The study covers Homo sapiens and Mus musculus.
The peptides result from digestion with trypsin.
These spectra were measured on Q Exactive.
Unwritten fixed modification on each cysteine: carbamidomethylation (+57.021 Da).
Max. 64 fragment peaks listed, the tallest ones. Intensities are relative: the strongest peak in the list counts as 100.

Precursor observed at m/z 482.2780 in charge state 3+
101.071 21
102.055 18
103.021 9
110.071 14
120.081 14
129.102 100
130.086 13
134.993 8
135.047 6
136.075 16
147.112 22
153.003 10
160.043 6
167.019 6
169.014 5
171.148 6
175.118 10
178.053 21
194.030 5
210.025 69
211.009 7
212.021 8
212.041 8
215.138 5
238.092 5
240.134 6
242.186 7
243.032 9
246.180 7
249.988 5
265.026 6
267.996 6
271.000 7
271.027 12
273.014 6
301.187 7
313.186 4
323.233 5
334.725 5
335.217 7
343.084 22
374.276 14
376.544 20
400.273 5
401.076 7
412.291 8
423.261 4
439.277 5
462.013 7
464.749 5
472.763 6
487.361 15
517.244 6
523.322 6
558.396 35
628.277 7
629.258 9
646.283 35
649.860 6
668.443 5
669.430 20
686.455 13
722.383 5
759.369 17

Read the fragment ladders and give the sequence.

The precursor ion at m/z 482.2780 carries charge 3+, so its neutral mass is 1443.812 Da.

Reading the y ions from the C-terminus, with water plus a proton (19.018) as the start:
y1 147.112: +128.094 = K
y2 246.180: +99.068 = V
y3 374.276: +128.096 = K
y4 487.361: +113.085 = L/I
y5 558.396: +71.035 = A
y6 686.455: +128.059 = Q
MH+ exceeds the last y ion by 758.36, corresponding to a gap, not read here

We read the b series from the N-terminus, starting from a proton (1.007):
b(n) 517.244: +516.237 = a gap, not read here
b(n) 646.283: +129.039 = E
b(n) 759.369: +113.086 = L/I

Combined: <516.237>ELQALKVK. These steps give only the mass of each gap. Any L could be I.

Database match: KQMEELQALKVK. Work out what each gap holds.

Gap 516.237 -> KQME (516.237)
The whole peptide comes to 1443.812 Da, against 1443.812 measured.

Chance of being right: 99%
Marked peaks: 101.07 = Q immonium, 102.06 = E immonium, 120.08 = b2-18^2, 129.10 = y1-18, 130.09 = y1-17, 147.11 = y1, 240.13 = b2-17, 246.18 = y2, 313.19 = int. LQA, 335.22 = y6-17^2, 374.28 = y3, 400.27 = y7^2, 412.29 = int. ALKV, 487.36 = y4, 517.24 = b4, 558.40 = y5, 628.28 = b5-18, 629.26 = b5-17, 646.28 = b5, 649.86 = b11^2, 669.43 = y6-17, 686.46 = y6, 759.37 = b6